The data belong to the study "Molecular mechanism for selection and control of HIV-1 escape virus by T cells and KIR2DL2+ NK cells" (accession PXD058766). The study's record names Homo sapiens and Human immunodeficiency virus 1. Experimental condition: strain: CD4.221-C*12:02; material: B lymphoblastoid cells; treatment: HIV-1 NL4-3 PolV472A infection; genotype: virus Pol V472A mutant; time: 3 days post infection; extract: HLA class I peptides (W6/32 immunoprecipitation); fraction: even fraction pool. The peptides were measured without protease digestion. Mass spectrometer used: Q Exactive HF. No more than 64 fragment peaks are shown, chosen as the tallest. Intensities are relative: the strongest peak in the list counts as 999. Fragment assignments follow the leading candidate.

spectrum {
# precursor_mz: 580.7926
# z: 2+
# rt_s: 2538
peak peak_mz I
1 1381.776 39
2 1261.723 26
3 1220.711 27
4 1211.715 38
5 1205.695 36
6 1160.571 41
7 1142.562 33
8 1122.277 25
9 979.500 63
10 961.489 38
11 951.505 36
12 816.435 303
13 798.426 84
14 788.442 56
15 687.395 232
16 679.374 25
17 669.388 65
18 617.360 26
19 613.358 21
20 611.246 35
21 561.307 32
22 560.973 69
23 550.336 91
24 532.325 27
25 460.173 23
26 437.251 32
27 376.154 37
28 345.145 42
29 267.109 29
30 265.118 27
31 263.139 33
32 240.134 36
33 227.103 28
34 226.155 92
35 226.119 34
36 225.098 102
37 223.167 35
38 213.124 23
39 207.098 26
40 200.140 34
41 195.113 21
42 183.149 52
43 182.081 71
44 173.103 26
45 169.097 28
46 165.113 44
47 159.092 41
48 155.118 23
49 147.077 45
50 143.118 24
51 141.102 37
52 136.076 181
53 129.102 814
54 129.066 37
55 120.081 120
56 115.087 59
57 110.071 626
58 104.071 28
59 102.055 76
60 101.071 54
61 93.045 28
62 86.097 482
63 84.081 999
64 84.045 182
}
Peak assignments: imm(E-H2O) 84.045 | imm(L/I) 86.097 | imm(E) 102.055 | imm(H) 110.071 | imm(Y) 136.076 | y1 182.081 | b2 225.098 | y2 345.145 | b4 437.251 | b5-H2O 532.325 | b5 550.336 | y4 611.246 | b6-H2O 669.388 | b6 687.395 | a7 788.442 | b7-H2O 798.426 | b7 816.435 | a8 951.505 | b8-H2O 961.489 | b8 979.500 | prec 1160.571
Peptide matches:
1) HSVLIHEYY | 0.99
PTMs: none | Share of listed intensity explained: 46% | Bond coverage: 6 of 8 | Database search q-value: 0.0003 | Protein: Eukaryotic translation initiation factor 3 subunit F (EIF3F, O00303) | Species: Homo sapiens | Observed mass: 1159.571 Da